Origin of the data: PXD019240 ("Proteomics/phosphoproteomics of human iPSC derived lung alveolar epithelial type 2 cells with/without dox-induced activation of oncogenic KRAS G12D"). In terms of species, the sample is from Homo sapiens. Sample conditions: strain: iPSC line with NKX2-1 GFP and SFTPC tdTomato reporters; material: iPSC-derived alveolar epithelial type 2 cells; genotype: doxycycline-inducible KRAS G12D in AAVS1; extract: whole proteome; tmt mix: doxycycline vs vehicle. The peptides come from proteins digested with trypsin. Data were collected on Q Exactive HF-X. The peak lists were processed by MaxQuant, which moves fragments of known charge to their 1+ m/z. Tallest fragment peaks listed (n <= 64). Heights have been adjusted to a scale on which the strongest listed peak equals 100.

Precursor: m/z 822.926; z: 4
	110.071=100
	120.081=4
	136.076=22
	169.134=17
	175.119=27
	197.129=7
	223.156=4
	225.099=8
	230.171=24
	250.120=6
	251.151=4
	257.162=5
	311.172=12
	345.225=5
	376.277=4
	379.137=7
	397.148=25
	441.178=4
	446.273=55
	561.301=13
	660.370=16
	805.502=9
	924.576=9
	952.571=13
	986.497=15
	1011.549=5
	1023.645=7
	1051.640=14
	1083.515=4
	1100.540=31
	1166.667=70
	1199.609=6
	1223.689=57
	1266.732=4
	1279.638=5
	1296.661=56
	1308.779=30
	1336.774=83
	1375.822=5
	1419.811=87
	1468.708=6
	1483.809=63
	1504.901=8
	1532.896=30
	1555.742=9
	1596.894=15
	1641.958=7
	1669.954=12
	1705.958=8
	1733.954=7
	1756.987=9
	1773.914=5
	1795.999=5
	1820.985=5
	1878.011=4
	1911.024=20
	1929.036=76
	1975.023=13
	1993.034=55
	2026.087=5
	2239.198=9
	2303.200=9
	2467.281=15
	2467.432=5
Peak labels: 175.119: y1, 345.225: y3, 446.273: y4, 561.301: y5, 660.370: y6, 986.497: y8, 1100.540: y9, 1199.609: y10, 1296.661: y11, 1468.708: y13, 1555.742: y14, 805.502: b3, 952.571: b4, 1051.640: b5, 1166.667: b6, 1223.689: b7, 1336.774: b8, 1483.809: b9, 1596.894: b10, 1733.954: b11, 1820.985: b12, 1878.011: b13, 1993.034: b14, 2303.200: b17, 257.162: y2-17, 1083.515: y9-17, 1279.638: y11-17, 1419.811: b9-64, 1532.896: b10-64, 1669.954: b11-64, 1756.987: b12-64, 1929.036: b14-64, 1975.023: b14-18, 2026.087: b15-64, 2239.198: b17-64, 924.576: a4, 1023.645: a5, 1308.779: a8, 1705.958: a11, 169.134: int(PV-28), 197.129: int(PV), 223.156: int(IH-28), 225.099: int(HS), 251.151: int(IH), 311.172: int(PVN), 397.148: int(HSGD), 441.178: int(NYY), 110.071: imm. H, 120.081: imm. F, 136.076: imm. Y, 230.171: intact tag
Suggested sequence: [+229.1629]-SMK[+229.1629]FVDGLM[+15.9949]IHSGDPVNYYVDTAVR [0.99]
Modifications: a TMT 6/10/11-plex tag on the N-terminus, a TMT 6/10/11-plex tag on K3 and oxidation on M9
Elemental formula: C141[13C]8H232N34[15N]2O43S2
Intensity explained: 92%
Bonds covered: 20 of 24
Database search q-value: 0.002
Measured neutral mass: 3287.675 Da
Stretches of unproven order: S1-K3, A23-V24